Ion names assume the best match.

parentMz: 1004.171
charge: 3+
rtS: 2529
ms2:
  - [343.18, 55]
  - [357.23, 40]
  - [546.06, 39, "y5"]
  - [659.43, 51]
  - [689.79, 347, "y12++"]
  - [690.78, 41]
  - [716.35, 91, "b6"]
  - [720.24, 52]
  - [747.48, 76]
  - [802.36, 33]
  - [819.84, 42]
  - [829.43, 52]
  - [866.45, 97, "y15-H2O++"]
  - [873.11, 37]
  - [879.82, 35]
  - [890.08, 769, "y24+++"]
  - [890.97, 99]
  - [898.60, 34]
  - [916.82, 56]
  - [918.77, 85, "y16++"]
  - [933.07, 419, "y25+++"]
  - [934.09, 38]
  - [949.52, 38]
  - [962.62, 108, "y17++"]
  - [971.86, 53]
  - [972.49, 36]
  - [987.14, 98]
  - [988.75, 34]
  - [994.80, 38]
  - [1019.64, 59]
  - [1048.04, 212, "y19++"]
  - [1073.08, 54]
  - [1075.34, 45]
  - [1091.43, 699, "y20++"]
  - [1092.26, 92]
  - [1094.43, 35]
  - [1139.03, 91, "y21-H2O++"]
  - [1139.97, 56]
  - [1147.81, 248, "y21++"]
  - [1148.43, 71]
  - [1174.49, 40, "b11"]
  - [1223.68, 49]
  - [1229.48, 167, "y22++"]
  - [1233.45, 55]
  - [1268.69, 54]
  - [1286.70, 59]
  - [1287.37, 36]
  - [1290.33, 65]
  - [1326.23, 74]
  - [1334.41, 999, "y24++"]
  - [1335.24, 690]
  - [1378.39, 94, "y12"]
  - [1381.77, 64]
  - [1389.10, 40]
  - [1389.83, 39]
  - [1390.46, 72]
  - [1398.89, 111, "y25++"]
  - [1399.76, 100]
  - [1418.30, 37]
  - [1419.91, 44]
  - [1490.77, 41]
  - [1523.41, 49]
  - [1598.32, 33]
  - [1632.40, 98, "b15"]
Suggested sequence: NVEPLYLSGNSSQQDPHAWLDISNGIR, probability 0.99
Monoisotopic mass: 3009.4581 Da; Share of listed intensity explained: 61%; Residues the ladder does not order: N1-V2, P4-L5, G9-N10, S12-D15, P16-I22, S23-R27

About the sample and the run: The sample material stems from Trichococcus patagoniensis. Recorded for this sample: strain: DSM 18806T; material: cells; treatment: growth at 0 °C; extract: French press lysate, in-gel tryptic digest; fraction: gel slice c. The protein sample was treated with trypsin for digestion. Fragment spectra were generated by CID and measured on LTQ Orbitrap. Fragment tolerance: 0.5 m/z.